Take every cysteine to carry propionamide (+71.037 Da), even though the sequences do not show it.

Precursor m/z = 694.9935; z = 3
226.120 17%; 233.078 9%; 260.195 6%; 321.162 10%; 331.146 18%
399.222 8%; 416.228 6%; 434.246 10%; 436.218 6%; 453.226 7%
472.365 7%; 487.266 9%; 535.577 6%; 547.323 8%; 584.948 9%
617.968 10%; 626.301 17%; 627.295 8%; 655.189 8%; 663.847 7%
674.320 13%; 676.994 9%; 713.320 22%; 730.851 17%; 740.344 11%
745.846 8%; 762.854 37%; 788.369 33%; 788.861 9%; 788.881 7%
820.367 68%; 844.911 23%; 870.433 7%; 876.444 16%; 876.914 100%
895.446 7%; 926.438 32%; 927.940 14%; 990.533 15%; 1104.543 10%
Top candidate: GCVLDVCM(ox)GGGDRDILCK [99%]
Elemental formula: C83H143N25O29S4; Calculated mass: 2081.9366 Da; Precursor error: +10.6 ppm; Matched intensity: 64%; Backbone bonds with an ion: 10 of 17; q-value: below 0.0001; Protein's organism: Homo sapiens; Observed mass: 2081.959 Da; Residues the ladder does not order: G1-C2, G9-D14, C17-K18
Peak annotations: 321.16 is y2, 434.25 is y3, 547.32 is y4, 1104.54 is y10, 626.30 is y11++, 713.32 is y12++, 762.85 is y13++, 820.37 is y14++, 876.91 is y15++, 926.44 is y16++, 617.97 is y16+++, 331.15 is b3, 730.85 is y13-CH4SO++, 788.37 is y14-CH4SO++, 844.91 is y15-CH4SO++

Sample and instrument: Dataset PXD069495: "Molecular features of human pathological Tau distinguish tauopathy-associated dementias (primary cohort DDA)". Derived from Homo sapiens. The sample: material: cerebral cortex; clinical group: Alzheimer disease; extract: sarkosyl-insoluble fraction. Digestion was done with trypsin. Instrument used: timsTOF Pro.